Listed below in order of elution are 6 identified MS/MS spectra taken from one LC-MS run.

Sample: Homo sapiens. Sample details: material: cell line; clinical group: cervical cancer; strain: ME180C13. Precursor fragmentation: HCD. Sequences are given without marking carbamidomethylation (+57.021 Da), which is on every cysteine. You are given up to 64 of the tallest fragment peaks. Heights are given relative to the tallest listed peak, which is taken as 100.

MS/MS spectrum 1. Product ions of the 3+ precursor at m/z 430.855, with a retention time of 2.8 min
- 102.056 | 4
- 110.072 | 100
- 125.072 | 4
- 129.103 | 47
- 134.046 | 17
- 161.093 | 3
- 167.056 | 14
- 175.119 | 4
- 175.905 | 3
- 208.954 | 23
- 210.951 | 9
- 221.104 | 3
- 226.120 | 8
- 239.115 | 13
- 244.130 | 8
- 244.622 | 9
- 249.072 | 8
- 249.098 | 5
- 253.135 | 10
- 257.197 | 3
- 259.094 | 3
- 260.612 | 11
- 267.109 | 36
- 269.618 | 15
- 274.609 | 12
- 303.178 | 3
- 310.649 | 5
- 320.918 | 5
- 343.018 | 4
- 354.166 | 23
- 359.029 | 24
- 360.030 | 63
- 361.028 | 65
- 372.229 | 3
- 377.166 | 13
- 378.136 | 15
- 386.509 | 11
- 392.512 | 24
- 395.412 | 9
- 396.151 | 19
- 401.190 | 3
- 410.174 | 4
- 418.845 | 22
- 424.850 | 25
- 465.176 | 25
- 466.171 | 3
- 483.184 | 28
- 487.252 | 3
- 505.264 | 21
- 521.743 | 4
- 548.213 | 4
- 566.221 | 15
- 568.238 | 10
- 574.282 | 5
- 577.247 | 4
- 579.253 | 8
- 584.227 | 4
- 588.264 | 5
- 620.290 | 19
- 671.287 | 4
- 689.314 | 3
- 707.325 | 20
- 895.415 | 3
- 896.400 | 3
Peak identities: y1 at 134.046; y2 at 249.072; y3 at 377.166; y4 at 505.264; y4^2 at 253.135; y5 at 620.290; y5^2 at 310.649; y6 at 707.325; y6^2 at 354.166; y8 at 895.415; y10^2 at 577.247; b2 at 267.109; b3 at 396.151; b4 at 483.184; b5 at 584.227; b9^2 at 521.743; b10^2 at 579.253; y4-18 at 487.252; y4-18^2 at 244.130; y4-17^2 at 244.622; y6-18 at 689.314; y10-18^2 at 568.238; b2-18 at 249.098; b3-18 at 378.136; b4-18 at 465.176; b5-18 at 566.221; a2 at 239.115; precursor-18^3 at 424.850; internal-KK at 257.197; internal-EE at 259.094; imm E at 102.056; imm H at 110.072
Peptide call: HEESTSDKKDD
Match probability: 99%
Alternative assignments: none
PTMs: none | Calculated monoisotopic mass: 1289.5372 Da | Backbone bonds with an ion: 10 of 10

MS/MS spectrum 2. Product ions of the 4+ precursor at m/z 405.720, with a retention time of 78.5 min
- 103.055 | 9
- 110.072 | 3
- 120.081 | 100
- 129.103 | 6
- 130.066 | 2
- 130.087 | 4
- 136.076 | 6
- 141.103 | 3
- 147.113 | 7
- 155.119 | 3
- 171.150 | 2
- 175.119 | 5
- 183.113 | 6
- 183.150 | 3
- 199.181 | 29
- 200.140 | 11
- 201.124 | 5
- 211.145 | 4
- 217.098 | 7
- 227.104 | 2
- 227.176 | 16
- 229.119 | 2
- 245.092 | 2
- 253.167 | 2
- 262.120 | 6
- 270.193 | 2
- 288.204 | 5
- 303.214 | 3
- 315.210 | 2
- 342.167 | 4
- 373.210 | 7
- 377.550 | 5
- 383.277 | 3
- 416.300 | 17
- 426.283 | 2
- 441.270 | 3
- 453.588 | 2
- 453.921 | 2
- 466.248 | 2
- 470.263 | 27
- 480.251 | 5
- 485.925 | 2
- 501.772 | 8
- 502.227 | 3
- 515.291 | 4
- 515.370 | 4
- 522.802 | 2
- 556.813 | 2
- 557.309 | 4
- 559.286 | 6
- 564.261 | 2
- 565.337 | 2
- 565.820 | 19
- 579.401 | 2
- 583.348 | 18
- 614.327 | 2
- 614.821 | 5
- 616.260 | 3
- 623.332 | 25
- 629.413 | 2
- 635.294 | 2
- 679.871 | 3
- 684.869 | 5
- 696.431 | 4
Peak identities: y1 at 147.113; y2 at 303.214; y3 at 416.300; y4 at 515.370; y5 at 629.413; y5^2 at 315.210; y8^2 at 515.291; y9^2 at 565.820; y9^3 at 377.550; y10^2 at 623.332; y11^2 at 679.871; y11^3 at 453.588; b2 at 262.120; y1-18 at 129.103; y1-17 at 130.087; y3-17^2 at 200.140; y9-18^2 at 556.813; y9-17^2 at 557.309; y10-18^2 at 614.327; y10-17^2 at 614.821; b2-17 at 245.092; internal-LD-28 at 201.124; internal-LD at 229.119; internal-IR at 270.193; internal-DTRE at 502.227; imm F at 120.081; y11^3+i at 453.921
Peptide call: FNLDTREDNVIRK
Match probability: 99%
Alternative assignments: none
PTMs: none | Calculated monoisotopic mass: 1618.8427 Da | Backbone bonds with an ion: 9 of 12

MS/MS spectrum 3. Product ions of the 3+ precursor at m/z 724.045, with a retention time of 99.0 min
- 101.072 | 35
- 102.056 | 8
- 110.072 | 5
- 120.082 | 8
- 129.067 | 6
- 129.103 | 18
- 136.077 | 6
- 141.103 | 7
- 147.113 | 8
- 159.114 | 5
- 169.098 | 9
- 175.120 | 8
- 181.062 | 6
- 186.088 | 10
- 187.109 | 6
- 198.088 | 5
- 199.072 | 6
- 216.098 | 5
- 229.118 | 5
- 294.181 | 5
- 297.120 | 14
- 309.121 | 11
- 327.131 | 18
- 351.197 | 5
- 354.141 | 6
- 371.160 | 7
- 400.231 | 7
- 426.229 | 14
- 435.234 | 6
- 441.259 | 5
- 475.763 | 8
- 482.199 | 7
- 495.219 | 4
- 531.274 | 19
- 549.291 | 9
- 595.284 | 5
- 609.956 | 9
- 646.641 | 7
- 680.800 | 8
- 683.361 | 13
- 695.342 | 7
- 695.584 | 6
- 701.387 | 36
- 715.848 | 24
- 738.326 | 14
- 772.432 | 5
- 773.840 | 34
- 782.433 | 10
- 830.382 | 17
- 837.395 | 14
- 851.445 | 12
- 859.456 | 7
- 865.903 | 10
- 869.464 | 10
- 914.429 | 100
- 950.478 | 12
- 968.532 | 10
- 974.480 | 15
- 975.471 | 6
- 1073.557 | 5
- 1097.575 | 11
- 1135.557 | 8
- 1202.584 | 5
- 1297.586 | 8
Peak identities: y1 at 147.113; y7 at 701.387; y7^2 at 351.197; y9 at 859.456; y10 at 974.480; y11 at 1073.557; b4 at 441.259; b7 at 683.361; b8 at 782.433; b9 at 869.464; b9^2 at 435.234; b10 at 968.532; b11 at 1097.575; b11^2 at 549.291; y1-18 at 129.103; b9-18 at 851.445; b9-18^2 at 426.229; b10-18^2 at 475.763; internal-DSAP at 371.160; imm Q at 101.072; imm E at 102.056
Peptide call: RGQVGGQVSVEVDSAPGTDLAK
Match probability: 99%
Alternative assignments: none
PTMs: none | Calculated monoisotopic mass: 2169.1026 Da | Backbone bonds with an ion: 10 of 21

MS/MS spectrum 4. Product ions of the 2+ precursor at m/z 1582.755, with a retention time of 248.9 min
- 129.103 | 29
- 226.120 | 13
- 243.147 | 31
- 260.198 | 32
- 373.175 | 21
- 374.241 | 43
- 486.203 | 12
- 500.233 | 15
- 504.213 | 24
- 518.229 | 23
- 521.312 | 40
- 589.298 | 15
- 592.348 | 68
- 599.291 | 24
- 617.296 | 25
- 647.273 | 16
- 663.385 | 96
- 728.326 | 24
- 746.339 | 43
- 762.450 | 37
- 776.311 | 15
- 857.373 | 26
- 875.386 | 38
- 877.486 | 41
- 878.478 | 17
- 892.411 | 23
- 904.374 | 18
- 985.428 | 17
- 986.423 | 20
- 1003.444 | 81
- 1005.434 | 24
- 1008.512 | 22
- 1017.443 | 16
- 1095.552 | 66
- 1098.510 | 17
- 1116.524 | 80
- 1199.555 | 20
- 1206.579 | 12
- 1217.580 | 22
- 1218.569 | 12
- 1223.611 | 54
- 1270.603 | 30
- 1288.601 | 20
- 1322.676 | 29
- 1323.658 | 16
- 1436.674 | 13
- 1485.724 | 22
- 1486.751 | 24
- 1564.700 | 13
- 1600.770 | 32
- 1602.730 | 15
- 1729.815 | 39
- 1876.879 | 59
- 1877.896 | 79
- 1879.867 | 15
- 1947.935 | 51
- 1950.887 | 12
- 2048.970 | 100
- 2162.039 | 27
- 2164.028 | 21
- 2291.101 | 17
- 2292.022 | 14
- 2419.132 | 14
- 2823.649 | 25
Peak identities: y2 at 260.198; y3 at 374.241; y4 at 521.312; y5 at 592.348; y6 at 663.385; y7 at 762.450; y8 at 877.486; y9 at 1008.512; y10 at 1095.552; y11 at 1223.611; y12 at 1322.676; y13 at 1485.724; y14 at 1600.770; y15 at 1729.815; y16 at 1876.879; y17 at 1947.935; y18 at 2048.970; y19 at 2162.039; y21 at 2419.132; b4 at 373.175; b5 at 504.213; b6 at 617.296; b7 at 746.339; b8 at 875.386; b9 at 1003.444; b10 at 1116.524; b11 at 1217.580; b12 at 1288.601; b14 at 1564.700; y11-17 at 1206.579; b5-18 at 486.203; b6-18 at 599.291; b7-18 at 728.326; b8-18 at 857.373; b9-18 at 985.428; b9-17 at 986.423; b10-18 at 1098.510; b11-18 at 1199.555; b12-18 at 1270.603; a2 at 129.103; a6 at 589.298; internal-NK at 243.147; internal-LEEQ at 500.233; y16+i at 1877.896
Peptide call: VGTDMLEEQITAFEDYVQSMDVAAFNKI
Match probability: 98%
Alternative assignments: none
PTMs: none | Calculated monoisotopic mass: 3163.4730 Da | Backbone bonds with an ion: 23 of 27

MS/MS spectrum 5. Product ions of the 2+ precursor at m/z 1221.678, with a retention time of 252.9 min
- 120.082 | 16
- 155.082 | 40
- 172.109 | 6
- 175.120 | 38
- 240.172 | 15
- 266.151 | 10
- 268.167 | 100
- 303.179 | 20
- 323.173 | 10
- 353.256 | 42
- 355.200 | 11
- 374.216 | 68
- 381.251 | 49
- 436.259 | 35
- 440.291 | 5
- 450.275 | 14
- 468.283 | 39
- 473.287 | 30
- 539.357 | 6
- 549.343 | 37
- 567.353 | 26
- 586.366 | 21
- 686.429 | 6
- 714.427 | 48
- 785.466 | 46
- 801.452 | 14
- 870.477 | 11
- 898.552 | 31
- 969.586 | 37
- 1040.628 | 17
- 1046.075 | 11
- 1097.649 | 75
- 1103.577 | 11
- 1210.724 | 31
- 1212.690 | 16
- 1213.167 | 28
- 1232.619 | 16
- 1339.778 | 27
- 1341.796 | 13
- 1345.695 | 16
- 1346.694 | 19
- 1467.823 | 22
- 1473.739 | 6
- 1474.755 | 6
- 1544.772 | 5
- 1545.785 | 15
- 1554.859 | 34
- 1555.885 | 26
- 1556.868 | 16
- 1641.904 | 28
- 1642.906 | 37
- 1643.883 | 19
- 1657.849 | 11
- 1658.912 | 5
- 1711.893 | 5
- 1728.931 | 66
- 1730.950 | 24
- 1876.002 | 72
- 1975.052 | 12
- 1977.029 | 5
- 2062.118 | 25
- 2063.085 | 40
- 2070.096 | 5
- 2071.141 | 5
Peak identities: y1 at 175.120; y2 at 303.179; y3 at 374.216; y4 at 473.287; y5 at 586.366; y7 at 785.466; y8 at 898.552; y9 at 969.586; y10 at 1040.628; y11 at 1097.649; y12 at 1210.724; y13 at 1339.778; y14 at 1467.823; y15 at 1554.859; y16 at 1641.904; y18 at 1876.002; y19 at 1975.052; y20 at 2062.118; b2 at 155.082; b3 at 268.167; b4 at 381.251; b5 at 468.283; b6 at 567.353; b7 at 714.427; b8 at 801.452; b11 at 1103.577; b12 at 1232.619; b13 at 1345.695; b18 at 1728.931; b5-18 at 450.275; b6-18 at 549.343; b9-18 at 870.477; b18-17 at 1711.893; a3 at 240.172; a4 at 353.256; a5 at 440.291; a6 at 539.357; a7 at 686.429; precursor-17^2 at 1213.167; imm F at 120.082; b13+i at 1346.694; y16+i at 1642.906
Peptide call: PGLISVFSSSQELGAALAQLVAQR
Match probability: 99%
Alternative assignments: none
PTMs: none | Calculated monoisotopic mass: 2441.3278 Da | Backbone bonds with an ion: 22 of 23

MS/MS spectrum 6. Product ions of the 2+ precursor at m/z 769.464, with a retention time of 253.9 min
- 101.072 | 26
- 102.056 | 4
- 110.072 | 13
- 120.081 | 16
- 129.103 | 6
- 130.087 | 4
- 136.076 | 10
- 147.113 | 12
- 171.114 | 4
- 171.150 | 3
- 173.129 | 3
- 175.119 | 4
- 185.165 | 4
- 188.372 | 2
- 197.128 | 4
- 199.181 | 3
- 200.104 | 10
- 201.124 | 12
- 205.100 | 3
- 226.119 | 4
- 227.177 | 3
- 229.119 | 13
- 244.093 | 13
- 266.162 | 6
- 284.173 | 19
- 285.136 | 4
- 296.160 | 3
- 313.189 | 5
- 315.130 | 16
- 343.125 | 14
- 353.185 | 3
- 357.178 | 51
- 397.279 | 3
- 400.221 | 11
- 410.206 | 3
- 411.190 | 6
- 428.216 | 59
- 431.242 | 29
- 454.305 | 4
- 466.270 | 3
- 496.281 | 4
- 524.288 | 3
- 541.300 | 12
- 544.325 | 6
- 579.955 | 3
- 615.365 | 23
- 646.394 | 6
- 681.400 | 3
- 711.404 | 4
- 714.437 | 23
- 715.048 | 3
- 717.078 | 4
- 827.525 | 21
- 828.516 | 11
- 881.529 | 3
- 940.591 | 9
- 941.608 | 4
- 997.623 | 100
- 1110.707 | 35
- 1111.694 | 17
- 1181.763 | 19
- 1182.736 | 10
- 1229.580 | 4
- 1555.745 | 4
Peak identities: y1 at 147.113; y2 at 284.173; y3 at 431.242; y4 at 544.325; y5 at 615.365; y6 at 714.437; y9 at 997.623; y10 at 1110.707; b2 at 229.119; b3 at 357.178; b4 at 428.216; b5 at 541.300; b7 at 711.404; y1-18 at 129.103; y1-17 at 130.087; y2-18 at 266.162; b4-18 at 410.206; b4-17 at 411.190; a2 at 201.124; a4 at 400.221; internal-IG at 171.114; internal-LL-28 at 199.181; internal-QA at 200.104; internal-LL at 227.177; internal-DQ at 244.093; internal-FH at 285.136; internal-QAI at 313.189; internal-DQA at 315.130; imm Q at 101.072; imm H at 110.072; imm F at 120.081
Peptide call: LDQAIGLLVAIFHK
Match probability: 99%
Alternative assignments: none
PTMs: none | Calculated monoisotopic mass: 1536.9028 Da | Backbone bonds with an ion: 11 of 13